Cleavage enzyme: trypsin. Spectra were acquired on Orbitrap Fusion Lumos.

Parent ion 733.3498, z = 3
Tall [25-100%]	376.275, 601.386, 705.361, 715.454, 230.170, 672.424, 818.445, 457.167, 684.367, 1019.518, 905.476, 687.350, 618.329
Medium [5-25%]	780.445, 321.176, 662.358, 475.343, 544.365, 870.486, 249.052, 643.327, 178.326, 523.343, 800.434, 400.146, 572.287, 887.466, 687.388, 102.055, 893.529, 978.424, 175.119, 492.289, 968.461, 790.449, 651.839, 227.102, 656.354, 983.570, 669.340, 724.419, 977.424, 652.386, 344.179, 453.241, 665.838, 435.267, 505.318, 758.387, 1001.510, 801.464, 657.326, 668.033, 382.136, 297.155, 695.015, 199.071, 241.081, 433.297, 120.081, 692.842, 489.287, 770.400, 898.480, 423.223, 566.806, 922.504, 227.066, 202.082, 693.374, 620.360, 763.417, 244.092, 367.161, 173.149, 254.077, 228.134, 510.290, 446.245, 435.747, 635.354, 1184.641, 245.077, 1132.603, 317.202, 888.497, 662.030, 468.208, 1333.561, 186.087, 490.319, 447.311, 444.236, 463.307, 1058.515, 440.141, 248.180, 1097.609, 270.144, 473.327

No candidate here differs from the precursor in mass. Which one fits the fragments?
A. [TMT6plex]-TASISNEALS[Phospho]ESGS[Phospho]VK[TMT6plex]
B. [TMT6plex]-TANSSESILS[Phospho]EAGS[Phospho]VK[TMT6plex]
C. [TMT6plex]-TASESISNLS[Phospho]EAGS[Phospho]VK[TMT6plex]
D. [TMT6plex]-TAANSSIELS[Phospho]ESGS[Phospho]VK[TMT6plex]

C fits best. A count of matched b and y ions gives 3 for A, 5 for B, 10 for C and 2 for D.

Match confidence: firm
Peak identities: 376.275 (y1) | 475.343 (y2) | 770.400 (y5) | 489.287 (b3) | 618.329 (b4) | 705.361 (b5) | 818.445 (b6) | 905.476 (b7) | 1019.518 (b8) | 1132.603 (b9) | 544.365 (y3-H3PO4) | 601.386 (y4-H3PO4) | 672.424 (y5-H3PO4) | 801.464 (y6-H3PO4) | 968.461 (y7-H3PO4) | 687.350 (b5-H2O) | 800.434 (b6-H2O) | 887.466 (b7-H2O) | 1001.510 (b8-H2O) | 790.449 (a6) | 202.082 (int SN) | 228.134 (int NL) | 102.055 (imm E) | 230.170 (tag ion)